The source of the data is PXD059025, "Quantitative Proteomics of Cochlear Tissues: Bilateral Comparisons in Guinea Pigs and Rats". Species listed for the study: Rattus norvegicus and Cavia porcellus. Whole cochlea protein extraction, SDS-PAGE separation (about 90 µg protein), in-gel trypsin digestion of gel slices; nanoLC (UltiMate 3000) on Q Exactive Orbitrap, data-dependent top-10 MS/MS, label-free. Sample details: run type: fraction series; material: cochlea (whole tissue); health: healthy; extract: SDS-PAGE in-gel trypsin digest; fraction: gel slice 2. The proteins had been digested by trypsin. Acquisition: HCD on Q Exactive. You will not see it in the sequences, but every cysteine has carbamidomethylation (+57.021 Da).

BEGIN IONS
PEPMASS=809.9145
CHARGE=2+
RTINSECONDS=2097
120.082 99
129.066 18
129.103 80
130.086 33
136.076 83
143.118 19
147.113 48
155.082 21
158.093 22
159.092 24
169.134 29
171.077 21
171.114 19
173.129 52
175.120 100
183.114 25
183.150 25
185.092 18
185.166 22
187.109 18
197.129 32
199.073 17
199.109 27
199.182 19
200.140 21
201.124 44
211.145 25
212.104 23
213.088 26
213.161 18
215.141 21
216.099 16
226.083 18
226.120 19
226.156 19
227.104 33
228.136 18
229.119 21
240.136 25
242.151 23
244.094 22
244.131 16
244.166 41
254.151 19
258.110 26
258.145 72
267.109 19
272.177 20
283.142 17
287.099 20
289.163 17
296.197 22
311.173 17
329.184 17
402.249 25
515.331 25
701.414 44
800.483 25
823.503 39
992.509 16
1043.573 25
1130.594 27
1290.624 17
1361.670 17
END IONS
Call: SGLACSNEVWILNR
Confidence: firm
Monoisotopic mass: 1617.7933 Da
Precursor mass error: +13.0 ppm
Share of listed intensity explained: 28%
Backbone bonds with an ion: 10 of 13
Protein match: Aminopeptidase (ANPEP, H0UYQ6)
Residues: 831-844
Neutral mass: 1617.814 Da
Residues the ladder does not order: S1-L3, N7-E8
Ion assignments: [(175.120, "y_1"), (258.145, "b_3"), (701.414, "y_5"), (1130.594, "y_9"), (240.136, "b_3-H2O"), (1043.573, "y_8"), (402.249, "y_3"), (800.483, "y_6"), (515.331, "y_4"), (159.092, "imm(W)"), (242.151, "int(GLA)"), (158.093, "y_1-NH3"), (329.184, "b_4"), (289.163, "y_2"), (1290.624, "y_10"), (311.173, "b_4-H2O"), (1361.670, "y_11")]